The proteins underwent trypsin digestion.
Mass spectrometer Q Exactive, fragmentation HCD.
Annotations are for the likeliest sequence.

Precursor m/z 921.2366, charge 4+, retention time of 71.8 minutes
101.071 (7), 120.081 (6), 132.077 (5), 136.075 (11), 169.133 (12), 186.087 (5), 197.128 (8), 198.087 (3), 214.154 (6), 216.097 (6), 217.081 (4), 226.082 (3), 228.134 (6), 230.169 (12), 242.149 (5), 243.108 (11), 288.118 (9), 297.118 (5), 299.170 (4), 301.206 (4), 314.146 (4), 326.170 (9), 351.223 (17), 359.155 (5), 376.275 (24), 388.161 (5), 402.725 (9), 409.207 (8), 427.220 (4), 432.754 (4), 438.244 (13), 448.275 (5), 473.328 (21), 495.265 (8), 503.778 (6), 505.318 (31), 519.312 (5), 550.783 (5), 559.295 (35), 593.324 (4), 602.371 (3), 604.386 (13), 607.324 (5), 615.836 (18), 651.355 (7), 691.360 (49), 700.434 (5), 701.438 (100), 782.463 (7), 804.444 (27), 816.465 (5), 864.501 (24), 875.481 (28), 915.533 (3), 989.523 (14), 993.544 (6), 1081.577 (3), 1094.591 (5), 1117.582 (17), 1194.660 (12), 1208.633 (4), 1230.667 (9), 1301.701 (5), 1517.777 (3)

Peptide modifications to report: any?
Yes, as follows: a TMT 6/10/11-plex tag on the N-terminus and a TMT 6/10/11-plex tag on K31.

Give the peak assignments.
376.275 y1 +K(+229.16), 505.318 y2 +E, 604.386 y3 +V, 701.438 y4 +P, 351.223 y4^2, 864.501 y5 +Y, 432.754 y5^2, 993.544 y6 +E, 1094.591 y7 +T, 1208.633 y8 +N, 301.206 b1 +(+229.16)-A, 448.275 b2 +F, 519.312 b3 +A, 691.360 b5 +GD, 804.444 b6 +I, 875.481 b7 +A, 989.523 b8 +N, 1117.582 b9 +Q, 1230.667 b10 +L, 1301.701 b11 +A, 1517.777 b13 +TD, 169.133 int PV-CO, 186.087 int AN, 197.128 int PV, 198.087 int NT-H2O, 214.154 int QL-CO, 216.097 int NT, 217.081 int TD, 228.134 int VQ, 242.149 int QL, 243.108 int NQ, 288.118 int ATD, 299.170 int IAN, 314.146 int ANQ, 326.170 int PVE, 359.155 int ATDA, 101.071 imm Q, 120.081 imm F, 136.075 imm Y, 230.169 intact tag

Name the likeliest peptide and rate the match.
#1 (+229.16)-AFAGDIANQLATDAVQILGGNGFNTEYPVEK(+229.16), near certain

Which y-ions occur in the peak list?
y1, y2, y3, y4, y5, y6, y7 and y8.

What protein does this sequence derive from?
Medium-chain specific acyl-CoA dehydrogenase, mitochondrial (ACADM, P11310), residues 359 to 389.